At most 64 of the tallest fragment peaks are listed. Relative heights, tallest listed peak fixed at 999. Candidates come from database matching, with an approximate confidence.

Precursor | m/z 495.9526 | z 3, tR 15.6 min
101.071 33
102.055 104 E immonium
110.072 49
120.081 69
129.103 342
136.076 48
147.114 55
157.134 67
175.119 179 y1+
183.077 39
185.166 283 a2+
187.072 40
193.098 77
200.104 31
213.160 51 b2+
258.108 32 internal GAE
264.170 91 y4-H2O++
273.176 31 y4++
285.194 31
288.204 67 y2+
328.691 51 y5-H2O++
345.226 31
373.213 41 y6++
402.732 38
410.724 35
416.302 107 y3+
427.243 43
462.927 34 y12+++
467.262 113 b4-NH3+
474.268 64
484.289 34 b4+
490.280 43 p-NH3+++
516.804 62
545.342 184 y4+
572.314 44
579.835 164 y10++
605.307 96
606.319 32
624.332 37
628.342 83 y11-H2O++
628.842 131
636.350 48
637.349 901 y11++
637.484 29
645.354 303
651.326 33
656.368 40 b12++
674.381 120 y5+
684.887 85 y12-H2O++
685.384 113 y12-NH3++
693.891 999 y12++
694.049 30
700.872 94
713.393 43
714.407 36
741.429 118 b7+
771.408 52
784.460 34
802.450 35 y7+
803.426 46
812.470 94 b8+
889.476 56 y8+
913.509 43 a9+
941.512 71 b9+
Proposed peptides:
1) VIDRISGAEEKLR, probability 0.99
Modifications: none; Calculated mass: 1484.8311 Da; Bonds covered: 12 of 12; Precursor neutral mass: 1484.836 Da; Stretches of unproven order: none

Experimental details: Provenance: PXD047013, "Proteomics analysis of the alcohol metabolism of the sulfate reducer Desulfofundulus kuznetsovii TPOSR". Organism of origin: Desulfofundulus sp. TPOSR. Sample conditions: strain: TPOSR (DSM 110707); genome: GCF_011393055.1; material: cells; treatment: lactate (20 mM) as electron donor; time: mid-exponential phase. The proteins had been digested by trypsin. Instrument: Orbitrap Exploris 480; fragmentation: HCD.